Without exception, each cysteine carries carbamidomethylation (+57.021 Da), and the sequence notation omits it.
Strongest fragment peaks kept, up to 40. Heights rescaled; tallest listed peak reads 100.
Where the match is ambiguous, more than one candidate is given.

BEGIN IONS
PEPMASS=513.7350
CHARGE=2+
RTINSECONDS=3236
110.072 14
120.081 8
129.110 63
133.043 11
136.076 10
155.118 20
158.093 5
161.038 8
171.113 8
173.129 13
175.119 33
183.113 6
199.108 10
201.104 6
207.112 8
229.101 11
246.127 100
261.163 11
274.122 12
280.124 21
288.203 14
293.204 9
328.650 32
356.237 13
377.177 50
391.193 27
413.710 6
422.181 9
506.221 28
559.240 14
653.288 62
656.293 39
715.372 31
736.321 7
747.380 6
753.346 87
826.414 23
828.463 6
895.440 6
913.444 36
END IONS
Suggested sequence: CLPPHCSR
Probability: 0.99
Alternatives: n/a
Mods: only the fixed ones | Chemical formula: C41H67N15O12S2 | Theoretical neutral mass: 1025.4535 Da | Mass error: +1.9 ppm | Share of listed intensity explained: 49% | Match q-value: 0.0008 | Source protein: Creatine kinase B-type (CKB, P12277) | Location: 141-148 | Species: Homo sapiens | Order taken from the database: C1-L2, C6-S7
Matched peaks: imm H (110.072) | a1 (133.043) | y1-NH3 (158.093) | y1 (175.119) | a2 (246.127) | b2 (274.122) | y4 2+ (280.124) | y5 2+ (328.650) | y6 2+ (377.177) | y3 (422.181) | y4 (559.240) | y5 (656.293) | y6-NH3 (736.321) | y6 (753.346)

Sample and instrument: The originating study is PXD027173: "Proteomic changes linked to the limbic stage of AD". organism=Homo sapiens. The sample: material: brain tissue, entorhinal cortex; clinical group: Alzheimer's disease (Braak stage III-IV); extract: NAS-d3 chemical acetylation, unenriched peptides (global proteome and acetylome). Digest: trypsin. Mass spectrometer: Q Exactive HF. Fragmentation method: HCD.